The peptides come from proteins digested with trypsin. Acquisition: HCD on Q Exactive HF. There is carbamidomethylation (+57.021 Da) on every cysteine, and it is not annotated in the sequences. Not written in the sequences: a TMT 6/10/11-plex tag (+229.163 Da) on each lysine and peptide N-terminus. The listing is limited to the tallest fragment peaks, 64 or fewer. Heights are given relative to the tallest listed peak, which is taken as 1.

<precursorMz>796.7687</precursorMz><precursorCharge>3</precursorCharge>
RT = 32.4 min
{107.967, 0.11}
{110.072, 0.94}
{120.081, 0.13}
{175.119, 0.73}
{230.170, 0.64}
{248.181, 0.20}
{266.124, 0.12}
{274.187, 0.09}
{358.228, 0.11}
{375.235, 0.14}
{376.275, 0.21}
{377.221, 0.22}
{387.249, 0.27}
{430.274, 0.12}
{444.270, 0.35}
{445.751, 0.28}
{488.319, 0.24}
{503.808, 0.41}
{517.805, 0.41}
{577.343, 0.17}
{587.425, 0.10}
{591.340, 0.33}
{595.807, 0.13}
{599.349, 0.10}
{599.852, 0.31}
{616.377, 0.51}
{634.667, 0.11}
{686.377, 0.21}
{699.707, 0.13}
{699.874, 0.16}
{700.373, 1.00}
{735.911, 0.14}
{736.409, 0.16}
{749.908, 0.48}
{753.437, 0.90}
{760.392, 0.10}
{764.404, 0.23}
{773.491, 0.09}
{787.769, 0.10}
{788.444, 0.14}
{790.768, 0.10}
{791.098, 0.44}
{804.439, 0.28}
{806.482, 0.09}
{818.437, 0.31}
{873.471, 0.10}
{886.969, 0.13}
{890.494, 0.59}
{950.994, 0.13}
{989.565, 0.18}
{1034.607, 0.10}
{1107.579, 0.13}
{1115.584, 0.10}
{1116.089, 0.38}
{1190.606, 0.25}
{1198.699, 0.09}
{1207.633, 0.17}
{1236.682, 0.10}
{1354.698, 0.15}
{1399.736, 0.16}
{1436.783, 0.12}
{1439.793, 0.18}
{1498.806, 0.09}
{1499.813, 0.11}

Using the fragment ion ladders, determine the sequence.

For precursor m/z 796.7687 and charge 3+: neutral mass 2387.284 Da.

y series (read from the C-terminus; start 19.018, water plus a proton):
y1 175.119: +156.101 = R
y2 274.187: +99.068 = V
y3 375.235: +101.048 = T
y4 488.319: +113.084 = L/I
y5 616.377: +128.058 = Q
y6 753.437: +137.060 = H
y7 890.494: +137.057 = H
y8 989.565: +99.071 = V
y(n) 1207.633: +218.068 = a gap (could be A + M(+15.99), or M + S, in either order)
y(n) 1354.698: +147.065 = F
From the end of the y ladder to the whole peptide (MH+): 1033.59 = an open gap

Reading from the N-terminal end, the b series starts at a proton (1.007):
b1 587.425: +586.418 = K(+229.16) with the terminal +229.16
b(n) 773.491: +186.066 = a gap (could be W, or A + D, or E + G, in either order)
b(n) 1034.607: +261.116 = a gap (could be F + N, in either order)
b(n) 1399.736: +365.129 = an open gap
b(n) 1498.806: +99.070 = V

Sequence with mass gaps: K(186.066 Da)(261.116 Da)F(218.068 Da)VHHQLTVR. Any L could be I.

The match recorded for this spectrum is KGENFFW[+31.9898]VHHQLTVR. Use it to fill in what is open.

GE accounts for the 186.066 gap (calc. 186.064).
NF accounts for the 261.116 gap (calc. 261.111).
W[+31.9898] accounts for the 218.068 gap (calc. 218.069).
Whole peptide: calculated 2387.290 Da, measured 2387.284.

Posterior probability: 90%
Ions assigned:
ion	m/z
b7^2+	700.373
immonium H	110.072
y6	753.437
y1	175.119
intact tag	230.170
y7	890.494
y5	616.377
b8^2+	749.908
p-NH3^3+	791.098
b5^2+	517.805
b4^2+	444.270
b6^2+	591.340
b9^2+	818.437
y7^2+	445.751
b3^2+	387.249
y9-NH3	1190.606
y4	488.319
y6^2+	377.221
y8	989.565
y9	1207.633
b7	1399.736
y6-NH3	736.409
y10	1354.698
y3	375.235
immonium F	120.081
b11^2+	950.994
b10^2+	886.969
y9-NH3^2+	595.807
int. HQ	266.124
b8 13C	1499.813
y5-NH3	599.349
b1	587.425
b5	1034.607
y7-NH3	873.471
p-H2O^3+	790.768
y2	274.187
b8	1498.806
b3	773.491